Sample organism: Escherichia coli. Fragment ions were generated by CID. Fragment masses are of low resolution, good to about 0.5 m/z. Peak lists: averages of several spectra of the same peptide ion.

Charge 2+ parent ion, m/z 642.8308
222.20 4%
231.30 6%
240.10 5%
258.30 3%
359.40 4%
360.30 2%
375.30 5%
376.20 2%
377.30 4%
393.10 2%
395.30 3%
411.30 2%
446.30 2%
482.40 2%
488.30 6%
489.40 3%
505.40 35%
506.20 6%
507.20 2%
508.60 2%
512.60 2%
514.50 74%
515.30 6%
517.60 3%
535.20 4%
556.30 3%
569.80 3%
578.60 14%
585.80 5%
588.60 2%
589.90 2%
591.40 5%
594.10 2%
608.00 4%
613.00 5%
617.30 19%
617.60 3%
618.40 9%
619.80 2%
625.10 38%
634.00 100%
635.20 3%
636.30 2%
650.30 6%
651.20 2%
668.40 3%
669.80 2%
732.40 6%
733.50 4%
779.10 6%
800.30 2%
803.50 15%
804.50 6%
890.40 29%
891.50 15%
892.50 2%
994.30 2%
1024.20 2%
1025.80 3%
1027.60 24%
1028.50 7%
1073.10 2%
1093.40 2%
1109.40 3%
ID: EKHSADEITVR [very strong, 99%]
Elemental formula: C53H89N17O20
Explained intensity: 70%
Species: Escherichia coli
Interpreted peaks: 240.10: b2-H2O | 258.30: b2 | 375.30: y3 | 377.30: b3-H2O | 395.30: b3 | 482.40: b4 | 488.30: y4 | 505.40: y9-H2O^2+ | 514.50: y9^2+ | 535.20: b5-H2O | 578.60: y10^2+ | 617.30: y5 | 634.00: precursor-H2O^2+ | 650.30: b6-H2O | 668.40: b6 | 732.40: y6 | 803.50: y7 | 804.50: y7 iso1 | 890.40: y8 | 891.50: y8 iso1 | 1027.60: y9 | 1028.50: y9 iso1